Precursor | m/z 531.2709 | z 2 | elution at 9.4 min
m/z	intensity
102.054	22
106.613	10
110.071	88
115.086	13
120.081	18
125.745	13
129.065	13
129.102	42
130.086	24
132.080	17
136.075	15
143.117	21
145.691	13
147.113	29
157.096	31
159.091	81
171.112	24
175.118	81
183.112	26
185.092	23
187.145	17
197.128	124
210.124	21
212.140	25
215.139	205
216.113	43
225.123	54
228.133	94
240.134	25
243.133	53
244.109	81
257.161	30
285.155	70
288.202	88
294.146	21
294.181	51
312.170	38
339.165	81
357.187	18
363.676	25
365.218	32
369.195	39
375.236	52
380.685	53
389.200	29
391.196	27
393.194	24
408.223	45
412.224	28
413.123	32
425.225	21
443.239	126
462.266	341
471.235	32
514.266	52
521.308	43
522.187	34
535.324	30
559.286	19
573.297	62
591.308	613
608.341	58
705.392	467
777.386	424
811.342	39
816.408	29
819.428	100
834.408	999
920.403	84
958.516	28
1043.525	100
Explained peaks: 175.118 [y1+ +R]; 288.202 [y2+ +L]; 375.236 [y3+ +S]; 462.266 [y4+ +S]; 591.308 [y5+ +E]; 777.386 [y6+ +W]; 389.200 [y6++]; 834.408 [y7+ +G]; 228.133 [b3+ +GGL]; 285.155 [b4+ +G]; 471.235 [b5+ +W]; 573.297 [y5-H2O+]; 380.685 [y6-NH3++]; 210.124 [b3-H2O+]; 257.161 [a4+]; 443.239 [a5+]; 143.117 [int GL-CO]; 171.112 [int GL]; 216.113 [int GW-CO]; 244.109 [int GW]; 102.054 [imm(E)]; 159.091 [imm(W)]
Ranking:
1. GGLGWESSLR [very high]
PTMs: none
Molecular formula: C46H72N14O15
Theoretical neutral mass: 1060.5302 Da
Mass error: -2.7 ppm
Share of listed intensity explained: 58%
Cleavages seen: 7 of 9

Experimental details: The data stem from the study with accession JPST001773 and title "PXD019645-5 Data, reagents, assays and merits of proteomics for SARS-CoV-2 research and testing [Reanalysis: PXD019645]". Digestion was done with trypsin. The experiment used Orbitrap Fusion Lumos as its mass spectrometer.